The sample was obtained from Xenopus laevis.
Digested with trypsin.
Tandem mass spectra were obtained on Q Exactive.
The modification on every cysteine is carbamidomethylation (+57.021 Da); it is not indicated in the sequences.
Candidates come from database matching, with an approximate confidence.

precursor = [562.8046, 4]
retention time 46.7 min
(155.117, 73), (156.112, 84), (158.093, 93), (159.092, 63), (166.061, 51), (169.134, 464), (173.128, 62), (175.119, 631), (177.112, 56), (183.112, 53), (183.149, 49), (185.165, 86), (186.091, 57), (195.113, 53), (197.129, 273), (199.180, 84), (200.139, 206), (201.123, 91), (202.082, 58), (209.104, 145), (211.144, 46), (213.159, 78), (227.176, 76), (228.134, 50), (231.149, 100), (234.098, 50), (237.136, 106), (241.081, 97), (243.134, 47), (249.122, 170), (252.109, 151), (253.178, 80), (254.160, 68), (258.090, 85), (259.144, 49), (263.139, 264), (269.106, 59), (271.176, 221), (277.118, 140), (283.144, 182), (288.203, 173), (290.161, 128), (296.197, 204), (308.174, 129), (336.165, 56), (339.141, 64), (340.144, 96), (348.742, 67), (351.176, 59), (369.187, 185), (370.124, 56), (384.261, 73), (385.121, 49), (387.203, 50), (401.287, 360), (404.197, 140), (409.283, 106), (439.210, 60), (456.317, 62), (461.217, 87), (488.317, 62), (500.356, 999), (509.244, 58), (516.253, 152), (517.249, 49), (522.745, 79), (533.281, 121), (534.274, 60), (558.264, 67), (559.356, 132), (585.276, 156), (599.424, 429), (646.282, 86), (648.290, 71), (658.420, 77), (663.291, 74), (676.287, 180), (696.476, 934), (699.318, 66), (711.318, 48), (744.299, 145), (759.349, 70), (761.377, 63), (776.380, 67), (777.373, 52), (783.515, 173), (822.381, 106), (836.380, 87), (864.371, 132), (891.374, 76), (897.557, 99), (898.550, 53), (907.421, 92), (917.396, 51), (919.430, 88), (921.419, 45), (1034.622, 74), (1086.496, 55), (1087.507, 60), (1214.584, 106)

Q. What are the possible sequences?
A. KFEEEIMHAVHNSPVVIIR (high)

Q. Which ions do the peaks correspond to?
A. {"y(1)": 175.119, "y(2)": 288.203, "y(3)": 401.287, "y(4)": 500.356, "y(5)": 599.424, "y(6)": 696.476, "y(6)++": 348.742, "y(7)": 783.515, "y(8)": 897.557, "b(6)": 776.380, "b(7)": 907.421, "b(8)++": 522.745, "b(9)++": 558.264, "b(10)": 1214.584, "y(1)-NH3": 158.093, "y(2)-NH3": 271.176, "y(3)-NH3": 384.261, "b(2)-NH3": 259.144, "b(3)-H2O": 387.203, "b(6)-NH3": 759.349, "int. PV-CO": 169.134, "int. VI-CO": 185.165, "int. PV": 197.129, "int. II-CO": 199.180, "int. NS": 202.082, "int. HA": 209.104, "int. VI": 213.159, "int. II": 227.176, "int. VH": 237.136, "int. EI": 243.134, "int. FE-CO": 249.122, "int. HN": 252.109, "int. MH": 269.106, "int. FE": 277.118, "int. PVV": 296.197, "int. HAV": 308.174, "int. HNS": 339.141, "int. MHA": 340.144, "int. VHN": 351.176, "int. PVVI": 409.283, "int. MHAV": 439.210}

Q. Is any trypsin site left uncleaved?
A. Count: 1. Location: after K1.

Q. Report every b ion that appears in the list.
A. b6, b7, b8, b9 and b10.

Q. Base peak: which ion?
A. The ion y(4) accounts for m/z 500.356: the last 4 residues (VIIR), charge 1+.